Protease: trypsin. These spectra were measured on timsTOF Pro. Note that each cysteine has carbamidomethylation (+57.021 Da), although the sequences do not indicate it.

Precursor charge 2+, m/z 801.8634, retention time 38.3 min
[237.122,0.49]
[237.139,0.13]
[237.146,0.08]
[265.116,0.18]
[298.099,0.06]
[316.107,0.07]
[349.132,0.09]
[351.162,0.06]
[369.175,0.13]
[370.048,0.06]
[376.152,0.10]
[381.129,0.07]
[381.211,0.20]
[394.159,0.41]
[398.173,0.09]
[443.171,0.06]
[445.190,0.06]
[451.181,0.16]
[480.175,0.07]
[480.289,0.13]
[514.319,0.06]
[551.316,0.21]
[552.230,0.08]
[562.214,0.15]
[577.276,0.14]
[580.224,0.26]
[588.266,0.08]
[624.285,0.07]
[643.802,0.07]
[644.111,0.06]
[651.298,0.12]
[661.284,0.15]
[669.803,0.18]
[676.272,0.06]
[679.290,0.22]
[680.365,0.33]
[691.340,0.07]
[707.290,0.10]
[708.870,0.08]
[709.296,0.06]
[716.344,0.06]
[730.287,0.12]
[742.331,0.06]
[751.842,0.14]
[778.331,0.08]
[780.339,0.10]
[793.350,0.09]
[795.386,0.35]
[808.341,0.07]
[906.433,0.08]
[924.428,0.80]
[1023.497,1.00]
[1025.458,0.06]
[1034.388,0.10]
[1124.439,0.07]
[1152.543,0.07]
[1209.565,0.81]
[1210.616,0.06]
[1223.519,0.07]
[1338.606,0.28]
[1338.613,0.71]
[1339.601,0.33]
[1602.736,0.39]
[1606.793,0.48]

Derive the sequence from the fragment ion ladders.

A precursor at m/z 801.8634 with charge 2+ means a neutral mass of 1601.712 Da.

With water plus a proton (19.018) as the starting point, the y ladder from the C-terminus reads:
y 381.211: +362.193 = a stretch of undetermined residues
y 480.289: +99.078 = V
y 551.316: +71.027 = A
y 680.365: +129.049 = E
y 795.386: +115.021 = D
y 924.428: +129.042 = E
y 1023.497: +99.069 = V
y 1152.543: +129.046 = E
y 1209.565: +57.022 = G
y 1338.606: +129.041 = E
Difference between MH+ and the last y ion: 264.11 = a gap that could be T + Y

The b-ion series, read from the N-terminus, with a start of 1.007 (one proton):
b2 265.116: +264.109 = a gap that could be T + Y
b3 394.159: +129.043 = E
b4 451.181: +57.022 = G
b5 580.224: +129.043 = E
b6 679.290: +99.066 = V
b7 808.341: +129.051 = E

What the steps support is {264.109}EGEVEDEAV{362.193}; they leave the rest open.

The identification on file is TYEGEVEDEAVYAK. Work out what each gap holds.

TY weighs 264.111, for the gap of 264.109.
YAK weighs 362.195, for the gap of 362.193.
The whole peptide comes to 1601.710 Da, against 1601.712 measured.

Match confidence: 99%
Peak labels: a2 (237.12); b2 (265.12); b3-H2O (376.15); y3 (381.21); b3 (394.16); b4 (451.18); y4 (480.29); y5 (551.32); a5 (552.23); b5-H2O (562.21); b5 (580.22); a6 (651.30); b6-H2O (661.28); y12 2+ (669.80); b6 (679.29); y6 (680.37); y13-H2O 2+ (742.33); a7 (780.34); precursor-NH3 2+ (793.35); y7 (795.39); b7 (808.34); y8-H2O (906.43); y8 (924.43); y9 (1023.50); b9-H2O (1034.39); y10 (1152.54); y11 (1209.57); y12 (1338.61); y12 iso1 (1339.60)